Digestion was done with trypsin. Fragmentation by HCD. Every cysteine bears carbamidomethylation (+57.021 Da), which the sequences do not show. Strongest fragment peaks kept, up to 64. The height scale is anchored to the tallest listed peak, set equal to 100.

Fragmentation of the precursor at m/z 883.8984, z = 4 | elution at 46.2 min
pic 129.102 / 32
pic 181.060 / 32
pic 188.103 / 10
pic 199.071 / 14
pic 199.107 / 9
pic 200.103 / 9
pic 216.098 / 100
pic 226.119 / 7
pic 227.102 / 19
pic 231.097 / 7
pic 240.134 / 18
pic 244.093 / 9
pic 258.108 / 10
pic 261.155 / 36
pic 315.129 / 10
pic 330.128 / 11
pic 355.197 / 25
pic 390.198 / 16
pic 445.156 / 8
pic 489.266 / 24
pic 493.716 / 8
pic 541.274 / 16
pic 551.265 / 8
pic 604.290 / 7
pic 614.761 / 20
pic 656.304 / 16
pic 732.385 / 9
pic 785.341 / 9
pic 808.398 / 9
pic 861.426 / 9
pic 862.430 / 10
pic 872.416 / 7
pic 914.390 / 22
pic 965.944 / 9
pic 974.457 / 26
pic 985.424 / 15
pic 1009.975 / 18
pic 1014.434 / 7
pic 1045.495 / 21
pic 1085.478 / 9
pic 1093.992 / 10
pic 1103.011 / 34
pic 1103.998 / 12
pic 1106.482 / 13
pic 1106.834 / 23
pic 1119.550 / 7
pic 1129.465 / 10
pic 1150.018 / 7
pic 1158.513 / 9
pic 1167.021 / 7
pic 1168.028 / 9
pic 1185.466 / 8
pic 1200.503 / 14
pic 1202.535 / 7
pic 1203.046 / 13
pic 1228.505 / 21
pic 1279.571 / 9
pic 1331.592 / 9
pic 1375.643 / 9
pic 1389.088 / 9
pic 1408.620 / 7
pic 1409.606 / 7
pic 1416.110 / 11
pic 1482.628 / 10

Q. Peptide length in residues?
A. Length: 30 residues.

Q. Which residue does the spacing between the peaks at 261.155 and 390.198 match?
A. The spacing of 129.043 matches glutamate (E), whose residue mass is 129.043.

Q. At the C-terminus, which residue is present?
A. Lysine, symbol K.

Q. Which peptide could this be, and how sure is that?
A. {"SQPEKWDEEAQDAAGEEEKEQEKEKDVENK": 0.99}

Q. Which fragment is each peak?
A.
129.102 → y1-H2O+
188.103 → a2+
199.071 → b2-NH3+
199.107 → PE-CO internal
200.103 → AQ internal
216.098 → b2+
226.119 → QP internal
227.102 → PE internal
244.093 → QD internal
258.108 → EQ internal
261.155 → y2+
315.129 → AQD internal
330.128 → EEA internal
355.197 → PEK internal
390.198 → y3+
445.156 → DEEA internal
489.266 → y4+
541.274 → PEKW internal
551.265 → y9-NH3++
604.290 → y5+
656.304 → PEKWD internal
732.385 → y6+
785.341 → PEKWDE internal
808.398 → y13-NH3++
861.426 → y7+
872.416 → y14-H2O++
965.944 → y16-NH3++
974.457 → y16++
1009.975 → y17++
1045.495 → y18++
1093.992 → y19-H2O++
1103.011 → y19++
1106.482 → y28+++
1129.465 → b9+
1158.513 → y20-NH3++
1167.021 → y20++
1200.503 → b10+
1202.535 → y21++
1203.046 → y21++ 13C
1331.592 → y23++
1375.643 → y11+
1389.088 → y24++